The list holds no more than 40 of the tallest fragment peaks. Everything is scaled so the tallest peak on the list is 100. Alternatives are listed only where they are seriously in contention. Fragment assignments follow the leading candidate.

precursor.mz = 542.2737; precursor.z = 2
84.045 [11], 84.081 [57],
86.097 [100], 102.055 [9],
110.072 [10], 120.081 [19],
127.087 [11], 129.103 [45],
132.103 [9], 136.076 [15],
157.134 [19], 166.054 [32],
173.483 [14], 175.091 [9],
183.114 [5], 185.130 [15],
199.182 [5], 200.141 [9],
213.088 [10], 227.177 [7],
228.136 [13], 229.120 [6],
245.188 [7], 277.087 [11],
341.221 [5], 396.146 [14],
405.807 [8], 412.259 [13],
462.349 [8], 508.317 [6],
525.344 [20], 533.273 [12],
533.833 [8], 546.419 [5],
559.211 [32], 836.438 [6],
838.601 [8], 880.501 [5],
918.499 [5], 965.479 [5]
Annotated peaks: 86.097 imm L/I, 559.211 y4, 166.054 y1, 525.344 b5, 157.134 a2, 185.130 b2, 136.076 imm Y, 396.146 y3, 412.259 b4, 228.136 int. LN, 533.273 precursor-H2O++, 277.087 y2-H2O, 84.045 imm E-H2O, 200.141 int. LN-CO, 102.055 imm E, 227.177 int. LL, 508.317 b5-NH3, 341.221 int. LLN, 918.499 b8, 199.182 int. LL-CO
Peptide: ALLNIYTEM(+15.99) (0.99)
Calculated mass: 1082.5318 Da; Share of listed intensity explained: 58%; From protein: Solute carrier organic anion transporter family member 4A1 (SLCO4A1, Q96BD0); Protein positions: 285-293; Neutral mass: 1082.533 Da; Stretches of unproven order: A1-L2, L3-N4, T7-E8

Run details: Sample source (organism): Homo sapiens. Sample conditions: run type: fraction series; strain: SK-N-MC expressing HLA-A*02:01; material: cells; health: Ewing sarcoma; treatment: interferon gamma; dose: 100 IU/mL; time: 24 h; extract: HLA class I peptides (bb7.2 immunoprecipitation); fraction: 10. No protease step here; the peptides were measured undigested. MS2 spectra: HCD, acquired on Orbitrap Fusion.